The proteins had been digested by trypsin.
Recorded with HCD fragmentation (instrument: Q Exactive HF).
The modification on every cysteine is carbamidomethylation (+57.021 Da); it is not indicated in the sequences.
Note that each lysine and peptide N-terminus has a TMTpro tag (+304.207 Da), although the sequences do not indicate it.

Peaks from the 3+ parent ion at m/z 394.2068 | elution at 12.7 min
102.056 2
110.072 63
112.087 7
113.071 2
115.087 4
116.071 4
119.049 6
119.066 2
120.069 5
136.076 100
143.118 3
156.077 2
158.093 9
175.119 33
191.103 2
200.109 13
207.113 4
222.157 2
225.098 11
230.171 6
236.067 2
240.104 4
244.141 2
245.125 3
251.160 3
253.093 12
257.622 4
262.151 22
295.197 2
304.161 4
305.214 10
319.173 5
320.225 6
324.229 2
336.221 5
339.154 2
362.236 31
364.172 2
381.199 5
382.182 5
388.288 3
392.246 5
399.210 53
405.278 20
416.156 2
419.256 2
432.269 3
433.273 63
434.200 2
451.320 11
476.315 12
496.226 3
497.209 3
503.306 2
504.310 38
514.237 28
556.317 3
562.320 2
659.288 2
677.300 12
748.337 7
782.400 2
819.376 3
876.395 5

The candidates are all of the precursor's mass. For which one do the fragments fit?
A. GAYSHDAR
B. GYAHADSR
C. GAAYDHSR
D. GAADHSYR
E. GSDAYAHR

GAAYDHSR, labeled C.

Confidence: firm
Annotated peaks:
ion	m/z
imm H	110.072
imm R-NH3	112.087
imm Y	136.076
y1-NH3	158.093
y1	175.119
y3-H2O^2	191.103
y3^2	200.109
int(HS)	225.098
y2-H2O	244.141
y2-NH3	245.125
int(DH)	253.093
y4^2	257.622
y2	262.151
tag ion	305.214
y5^2	339.154
b1	362.236
y3-H2O	381.199
y3-NH3	382.182
y3	399.210
a2	405.278
int(YDH)	416.156
b2	433.273
a3	476.315
y4-H2O	496.226
y4-NH3	497.209
b3	504.310
y4	514.237
y5-H2O	659.288
y5	677.300
y6	748.337
b5	782.400
y7	819.376